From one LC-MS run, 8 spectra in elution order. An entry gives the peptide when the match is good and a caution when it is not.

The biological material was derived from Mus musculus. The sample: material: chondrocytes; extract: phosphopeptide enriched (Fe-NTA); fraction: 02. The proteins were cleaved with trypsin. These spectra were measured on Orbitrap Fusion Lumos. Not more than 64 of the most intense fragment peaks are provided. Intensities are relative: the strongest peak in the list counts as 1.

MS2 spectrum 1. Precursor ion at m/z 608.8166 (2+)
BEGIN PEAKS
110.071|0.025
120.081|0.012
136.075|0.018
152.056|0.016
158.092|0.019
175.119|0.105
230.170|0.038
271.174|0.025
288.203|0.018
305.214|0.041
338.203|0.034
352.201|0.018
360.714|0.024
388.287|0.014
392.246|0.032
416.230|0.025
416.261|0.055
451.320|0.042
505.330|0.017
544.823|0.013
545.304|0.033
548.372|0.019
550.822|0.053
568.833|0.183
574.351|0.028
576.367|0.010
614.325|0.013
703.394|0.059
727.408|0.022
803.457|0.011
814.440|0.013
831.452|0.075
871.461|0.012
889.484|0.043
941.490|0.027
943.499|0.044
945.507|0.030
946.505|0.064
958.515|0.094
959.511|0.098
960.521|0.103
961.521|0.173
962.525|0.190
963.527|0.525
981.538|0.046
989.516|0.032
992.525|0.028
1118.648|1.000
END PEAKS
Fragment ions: 175.119 -> y(1) +R, 288.203 -> y(2) +L, 416.261 -> y(3) +Q, 545.304 -> y(4) +E, 392.246 -> b(1) +(tmtpro)-S, 505.330 -> b(2) +L, 158.092 -> y(1)-NH3, 271.174 -> y(2)-NH3, 614.325 -> y(5)-H3PO4, 727.408 -> y(6)-H3PO4, 574.351 -> b(3)-H3PO4, 703.394 -> b(4)-H3PO4, 831.452 -> b(5)-H3PO4, 305.214 -> whole tag
Best candidate: (tmtpro)-SLS(ph)EQLR
Estimated confidence: 90%
Precursor error: +0.1 ppm
Intensity explained: 15%
Backbone bonds with an ion: 6 of 6

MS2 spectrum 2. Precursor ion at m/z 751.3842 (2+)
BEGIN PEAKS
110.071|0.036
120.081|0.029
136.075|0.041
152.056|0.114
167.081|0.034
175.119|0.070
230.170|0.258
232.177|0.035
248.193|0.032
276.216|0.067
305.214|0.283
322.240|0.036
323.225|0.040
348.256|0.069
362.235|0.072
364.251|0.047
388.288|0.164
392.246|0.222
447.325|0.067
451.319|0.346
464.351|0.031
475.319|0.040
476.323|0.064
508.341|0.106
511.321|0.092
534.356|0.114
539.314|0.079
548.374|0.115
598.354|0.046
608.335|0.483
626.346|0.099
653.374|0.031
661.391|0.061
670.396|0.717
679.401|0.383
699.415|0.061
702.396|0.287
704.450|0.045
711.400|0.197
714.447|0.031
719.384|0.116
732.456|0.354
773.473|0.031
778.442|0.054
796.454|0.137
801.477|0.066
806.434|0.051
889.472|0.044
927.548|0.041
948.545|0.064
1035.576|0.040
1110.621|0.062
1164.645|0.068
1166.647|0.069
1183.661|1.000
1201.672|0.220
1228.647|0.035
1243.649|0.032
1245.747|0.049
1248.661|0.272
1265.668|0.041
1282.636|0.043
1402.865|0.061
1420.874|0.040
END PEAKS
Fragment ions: 451.319 -> y(1) +K(tmtpro), 598.354 -> y(2) +M(ox), 796.454 -> y(4) +PT, 392.246 -> b(1) +(tmtpro)-S, 539.314 -> b(2) +F, 534.356 -> y(2)-CH4SO, 732.456 -> y(4)-CH4SO, 778.442 -> y(4)-H2O, 608.335 -> b(3)-H3PO4, 806.434 -> b(5)-H3PO4, 364.251 -> a(1), 511.321 -> a(2), 702.396 -> parent-H3PO4²⁺, 719.384 -> parent-CH4SO²⁺, 120.081 -> imm F, 305.214 -> whole tag
Best candidate: (tmtpro)-SFS(ph)PTM(ox)K(tmtpro)
Estimated confidence: 99%
Precursor error: -0.4 ppm
Intensity explained: 34%
Backbone bonds with an ion: 5 of 6
Protein: Protein strawberry notch homolog 1 (Sbno1, Q689Z5)

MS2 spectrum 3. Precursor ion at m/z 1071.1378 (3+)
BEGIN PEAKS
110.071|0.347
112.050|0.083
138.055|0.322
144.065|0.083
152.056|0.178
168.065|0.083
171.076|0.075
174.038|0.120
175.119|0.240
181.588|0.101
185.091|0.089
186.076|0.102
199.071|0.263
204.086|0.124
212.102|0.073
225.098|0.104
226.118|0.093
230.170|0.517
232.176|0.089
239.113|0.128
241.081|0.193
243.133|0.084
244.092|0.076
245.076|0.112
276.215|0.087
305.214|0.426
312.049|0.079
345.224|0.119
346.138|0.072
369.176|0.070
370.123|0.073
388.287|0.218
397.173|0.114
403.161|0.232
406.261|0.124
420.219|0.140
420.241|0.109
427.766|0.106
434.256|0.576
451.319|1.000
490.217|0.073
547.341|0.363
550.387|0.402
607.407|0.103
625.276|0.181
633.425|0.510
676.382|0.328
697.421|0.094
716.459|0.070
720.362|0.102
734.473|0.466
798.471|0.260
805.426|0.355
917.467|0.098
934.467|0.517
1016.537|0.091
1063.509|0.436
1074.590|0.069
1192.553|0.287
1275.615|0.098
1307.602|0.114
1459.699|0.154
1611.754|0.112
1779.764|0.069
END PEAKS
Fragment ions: 451.319 -> y(1) +K(tmtpro), 550.387 -> y(2) +V, 697.421 -> y(3) +M(ox), 798.471 -> y(4) +T, 434.256 -> b(1) +(tmtpro)-E, 547.341 -> b(2) +L, 676.382 -> b(3) +E, 805.426 -> b(4) +E, 934.467 -> b(5) +E, 1063.509 -> b(6) +E, 1192.553 -> b(7) +E, 633.425 -> y(3)-CH4SO, 734.473 -> y(4)-CH4SO, 406.261 -> a(1), 239.113 -> internal HT, 243.133 -> internal LE, 244.092 -> internal EN, 245.076 -> internal DE, 110.071 -> imm H, 305.214 -> whole tag
Best candidate: (tmtpro)-ELEEEEENSDEDELDS(ph)HTM(ox)VK(tmtpro)
Estimated confidence: 75%
Next best: (tmtpro)-ELEEEEENS(ph)DEDELDSHTM(ox)VK(tmtpro) - 25%
Localization is not certain.
Protein: Serine/threonine-protein kinase 3 (Stk3, Q9JI10)

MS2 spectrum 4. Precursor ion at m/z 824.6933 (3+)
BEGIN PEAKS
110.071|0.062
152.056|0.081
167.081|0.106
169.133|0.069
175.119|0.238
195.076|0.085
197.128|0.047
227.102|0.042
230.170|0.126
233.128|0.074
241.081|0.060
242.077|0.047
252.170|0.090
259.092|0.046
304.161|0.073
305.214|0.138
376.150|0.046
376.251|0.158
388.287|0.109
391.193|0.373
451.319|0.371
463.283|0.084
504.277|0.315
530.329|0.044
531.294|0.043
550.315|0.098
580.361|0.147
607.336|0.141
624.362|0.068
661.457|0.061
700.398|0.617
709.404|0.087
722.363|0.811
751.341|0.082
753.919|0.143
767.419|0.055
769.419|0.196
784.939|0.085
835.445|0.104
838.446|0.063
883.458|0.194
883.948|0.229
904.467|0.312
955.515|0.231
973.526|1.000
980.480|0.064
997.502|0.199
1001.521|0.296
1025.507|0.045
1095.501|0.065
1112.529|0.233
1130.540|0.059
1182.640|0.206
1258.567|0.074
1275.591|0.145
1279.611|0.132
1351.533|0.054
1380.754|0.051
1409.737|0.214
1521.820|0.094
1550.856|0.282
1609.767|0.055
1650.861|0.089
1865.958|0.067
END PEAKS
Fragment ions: 175.119 -> y(1) +R, 304.161 -> y(2) +E, 391.193 -> y(3) +S, 504.277 -> y(4) +L, 700.398 -> y(6) +PV, 376.251 -> b(1) +(tmtpro)-A, 463.283 -> b(2) +S, 550.315 -> b(3) +S, 607.336 -> b(4) +G, 722.363 -> b(5) +D, 835.445 -> b(6) +I, 769.419 -> y(7)-H3PO4, 883.458 -> y(8)-H3PO4, 997.502 -> y(9)-H3PO4, 1112.529 -> y(10)-H3PO4, 1275.591 -> y(11)-H3PO4, 904.467 -> b(7)-H3PO4, 1001.521 -> b(8)-H3PO4, 1279.611 -> b(10)-H3PO4, 169.133 -> internal PV-CO, 197.128 -> internal PV, 376.150 -> internal PYD, 305.214 -> whole tag
Best candidate: (tmtpro)-ASSGDIS(ph)PYDNNS(ph)PVLSER
Estimated confidence: 99%
Precursor error: +0.1 ppm
Intensity explained: 50%
Backbone bonds with an ion: 11 of 18
Protein: Rho GTPase-activating protein 6 (Arhgap6, O54834)

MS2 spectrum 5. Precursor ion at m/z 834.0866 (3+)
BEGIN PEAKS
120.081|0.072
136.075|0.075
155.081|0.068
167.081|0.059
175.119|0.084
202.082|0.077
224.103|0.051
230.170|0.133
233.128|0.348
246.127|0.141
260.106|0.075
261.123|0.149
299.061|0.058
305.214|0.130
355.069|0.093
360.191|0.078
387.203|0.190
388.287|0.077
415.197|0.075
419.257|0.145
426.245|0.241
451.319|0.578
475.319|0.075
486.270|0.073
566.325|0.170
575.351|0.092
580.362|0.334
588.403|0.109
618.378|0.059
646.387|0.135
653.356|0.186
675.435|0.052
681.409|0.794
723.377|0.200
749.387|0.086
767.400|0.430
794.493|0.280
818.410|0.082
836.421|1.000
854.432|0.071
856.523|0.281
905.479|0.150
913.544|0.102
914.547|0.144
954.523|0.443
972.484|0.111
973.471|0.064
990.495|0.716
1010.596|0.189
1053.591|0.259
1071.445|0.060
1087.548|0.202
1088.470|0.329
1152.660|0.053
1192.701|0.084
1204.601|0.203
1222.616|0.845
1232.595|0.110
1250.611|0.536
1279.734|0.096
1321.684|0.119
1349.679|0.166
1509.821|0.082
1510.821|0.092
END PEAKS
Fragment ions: 451.319 -> y(1) +K(tmtpro), 580.362 -> y(2) +E, 681.409 -> y(3) +T, 794.493 -> y(4) +I, 954.523 -> y(5) +C(cam), 1053.591 -> y(6) +V, 1152.660 -> y(7) +V, 419.257 -> b(1) +(tmtpro)-N, 566.325 -> b(2) +F, 653.356 -> b(3) +S, 767.400 -> b(4) +N, 1088.470 -> b(7) +S(ph)PG, 749.387 -> b(4)-H2O, 836.421 -> b(5)-H3PO4, 990.495 -> b(7)-H3PO4, 1071.445 -> b(7)-NH3, 1087.548 -> b(8)-H3PO4, 1250.611 -> b(9)-H3PO4, 1349.679 -> b(10)-H3PO4, 155.081 -> internal PG, 202.082 -> internal SN, 233.128 -> internal PY-CO, 260.106 -> internal VC(cam), 261.123 -> internal PY, 360.191 -> internal PYV, 415.197 -> internal PGPY, 120.081 -> imm F, 136.075 -> imm Y, 305.214 -> whole tag
Best candidate: (tmtpro)-NFSNS(ph)PGPYVVC(cam)ITEK(tmtpro)
Estimated confidence: 99%
Precursor error: +0.5 ppm
Intensity explained: 63%
Backbone bonds with an ion: 12 of 15
Protein: Zinc finger and BTB domain-containing protein 38 (Zbtb38, Q3LR78)

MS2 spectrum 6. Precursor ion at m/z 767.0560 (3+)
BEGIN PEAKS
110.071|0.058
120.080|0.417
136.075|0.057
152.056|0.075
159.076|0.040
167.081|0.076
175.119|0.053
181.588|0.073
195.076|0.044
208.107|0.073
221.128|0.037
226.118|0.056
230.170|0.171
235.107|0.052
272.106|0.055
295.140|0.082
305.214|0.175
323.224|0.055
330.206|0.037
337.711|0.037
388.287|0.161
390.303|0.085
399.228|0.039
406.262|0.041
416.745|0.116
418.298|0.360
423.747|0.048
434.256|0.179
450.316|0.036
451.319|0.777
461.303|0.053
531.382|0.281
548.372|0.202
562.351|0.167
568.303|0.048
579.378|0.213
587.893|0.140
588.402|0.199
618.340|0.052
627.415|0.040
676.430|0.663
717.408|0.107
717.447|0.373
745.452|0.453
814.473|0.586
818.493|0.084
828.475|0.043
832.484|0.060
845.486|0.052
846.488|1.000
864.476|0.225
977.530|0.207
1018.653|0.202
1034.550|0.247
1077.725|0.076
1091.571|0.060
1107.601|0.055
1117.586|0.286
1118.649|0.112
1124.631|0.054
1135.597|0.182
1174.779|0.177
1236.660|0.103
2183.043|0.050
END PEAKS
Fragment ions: 451.319 -> y(1) +K(tmtpro), 579.378 -> y(2) +Q, 676.430 -> y(3) +P, 418.298 -> b(1) +(tmtpro)-I, 531.382 -> b(2) +L, 588.402 -> b(3) +G, 717.447 -> b(4) +E, 846.488 -> b(5) +E, 977.530 -> b(6) +M, 1034.550 -> b(7) +G, 1135.597 -> b(8) +T, 562.351 -> y(2)-NH3, 330.206 -> y(3)-NH3²⁺, 745.452 -> y(4)-H3PO4, 832.484 -> y(5)-H3PO4, 416.745 -> y(5)-H3PO4²⁺, 828.475 -> b(5)-H2O, 1117.586 -> b(8)-H2O, 390.303 -> a(1), 818.493 -> a(5), 1107.601 -> a(8), 159.076 -> internal GT, 226.118 -> internal PQ, 235.107 -> internal FS, 120.080 -> imm F, 305.214 -> whole tag
Best candidate: (tmtpro)-ILGEEMGTFSSS(ph)PQK(tmtpro)
Estimated confidence: 95%
Precursor error: -0.1 ppm
Intensity explained: 64%
Backbone bonds with an ion: 11 of 14
Protein: Serine/threonine-protein kinase TAO2 (Taok2, Q6ZQ29)

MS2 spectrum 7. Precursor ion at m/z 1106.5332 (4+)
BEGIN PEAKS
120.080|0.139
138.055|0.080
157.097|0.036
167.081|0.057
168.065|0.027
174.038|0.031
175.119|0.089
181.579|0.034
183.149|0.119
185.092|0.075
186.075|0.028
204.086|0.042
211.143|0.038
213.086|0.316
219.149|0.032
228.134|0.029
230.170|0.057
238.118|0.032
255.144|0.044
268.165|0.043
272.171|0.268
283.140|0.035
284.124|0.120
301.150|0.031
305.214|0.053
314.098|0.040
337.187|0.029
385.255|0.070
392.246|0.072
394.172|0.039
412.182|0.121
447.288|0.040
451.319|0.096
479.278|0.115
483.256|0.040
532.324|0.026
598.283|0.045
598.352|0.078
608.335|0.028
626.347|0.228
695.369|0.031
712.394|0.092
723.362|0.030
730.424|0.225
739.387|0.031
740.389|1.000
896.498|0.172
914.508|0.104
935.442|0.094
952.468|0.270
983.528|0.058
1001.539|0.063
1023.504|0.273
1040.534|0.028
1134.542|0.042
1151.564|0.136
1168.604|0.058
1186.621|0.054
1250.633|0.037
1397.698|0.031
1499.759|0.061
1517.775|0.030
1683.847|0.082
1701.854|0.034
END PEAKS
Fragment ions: 175.119 -> y(1) +R, 272.171 -> y(2) +P, 385.255 -> y(3) +I, 532.324 -> y(4) +F, 730.424 -> y(6) +PT, 914.508 -> y(8) +PS, 1001.539 -> y(9) +S, 1186.621 -> y(11) +GQ, 1517.775 -> y(14) +PSF, 392.246 -> b(1) +(tmtpro)-S, 479.278 -> b(2) +S, 626.347 -> b(3) +F, 740.389 -> b(4) +N, 952.468 -> b(6) +PD, 1023.504 -> b(7) +A, 1151.564 -> b(8) +Q, 1250.633 -> b(9) +V, 1397.698 -> b(10) +F, 255.144 -> y(2)-NH3, 896.498 -> y(8)-H2O, 983.528 -> y(9)-H2O, 1168.604 -> y(11)-H2O, 1499.759 -> y(14)-H2O, 1683.847 -> y(16)-H3PO4, 608.335 -> b(3)-H2O, 723.362 -> b(4)-NH3, 935.442 -> b(6)-NH3, 1134.542 -> b(8)-NH3, 598.352 -> a(3), 712.394 -> a(4), 157.097 -> internal SP-CO, 167.081 -> internal SP-H2O, 183.149 -> internal PI-CO, 185.092 -> internal SP, 211.143 -> internal PI, 213.086 -> internal PD, 228.134 -> internal QV, 268.165 -> internal PIG, 284.124 -> internal PDA, 412.182 -> internal PDAQ, 483.256 -> internal PIGSQ, 598.283 -> internal PIGSQD, 120.080 -> imm F, 305.214 -> whole tag
Best candidate: (tmtpro)-SSFNPDAQVFVPIGSQDSSLSSSPS(ph)PSFGQSPSPTFIPR
Estimated confidence: 30%
Next best: (tmtpro)-SSFNPDAQVFVPIGSQDSSLSSS(ph)PSPSFGQSPSPTFIPR - 25%; (tmtpro)-SSFNPDAQVFVPIGSQDS(ph)SLSSSPSPSFGQSPSPTFIPR - 10%; (tmtpro)-SSFNPDAQVFVPIGSQDSS(ph)LSSSPSPSFGQSPSPTFIPR - 10%
Localization is not certain.

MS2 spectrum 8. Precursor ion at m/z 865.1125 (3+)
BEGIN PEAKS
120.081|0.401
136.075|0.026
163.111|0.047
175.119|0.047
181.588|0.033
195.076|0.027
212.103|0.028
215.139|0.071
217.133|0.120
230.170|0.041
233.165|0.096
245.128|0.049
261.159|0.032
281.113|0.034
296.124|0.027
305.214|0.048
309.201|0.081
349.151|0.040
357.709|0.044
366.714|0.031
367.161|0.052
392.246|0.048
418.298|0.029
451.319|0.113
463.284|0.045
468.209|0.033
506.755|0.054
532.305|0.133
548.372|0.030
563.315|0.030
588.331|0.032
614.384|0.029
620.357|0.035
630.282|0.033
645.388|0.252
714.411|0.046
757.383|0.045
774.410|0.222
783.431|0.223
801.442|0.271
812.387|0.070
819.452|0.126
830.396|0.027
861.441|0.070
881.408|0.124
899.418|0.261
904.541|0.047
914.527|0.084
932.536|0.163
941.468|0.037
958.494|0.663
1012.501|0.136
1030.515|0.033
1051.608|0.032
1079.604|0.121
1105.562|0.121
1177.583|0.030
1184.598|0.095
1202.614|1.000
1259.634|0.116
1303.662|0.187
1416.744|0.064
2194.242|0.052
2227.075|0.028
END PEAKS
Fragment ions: 175.119 -> y(1) +R, 563.315 -> y(5), 774.410 -> y(7) +PN, 861.441 -> y(8) +S, 958.494 -> y(9) +P, 1105.562 -> y(10) +F, 1202.614 -> y(11) +P, 1303.662 -> y(12) +T, 1416.744 -> y(13) +I, 392.246 -> b(1) +(tmtpro)-S, 463.284 -> b(2) +A, 630.282 -> b(3) +S(ph), 830.396 -> b(5) +LS, 1030.515 -> b(7) +SL, 1177.583 -> b(8) +F, 757.383 -> y(7)-NH3, 941.468 -> y(9)-NH3, 1184.598 -> y(11)-H2O, 532.305 -> b(3)-H3PO4, 645.388 -> b(4)-H3PO4, 812.387 -> b(5)-H2O, 819.452 -> b(6)-H3PO4, 899.418 -> b(6)-H2O, 932.536 -> b(7)-H3PO4, 1012.501 -> b(7)-H2O, 1079.604 -> b(8)-H3PO4, 212.103 -> internal PN, 215.139 -> internal IT, 217.133 -> internal PF-CO, 233.165 -> internal LF-CO, 245.128 -> internal PF, 261.159 -> internal LF, 120.081 -> imm F, 305.214 -> whole tag
Best candidate: (tmtpro)-SAS(ph)LSSLFITPFPSPNSSLTR
Estimated confidence: 99%
Precursor error: -0.2 ppm
Intensity explained: 72%
Backbone bonds with an ion: 14 of 20
Protein: Folliculin-interacting protein 1 (Fnip1, Q68FD7)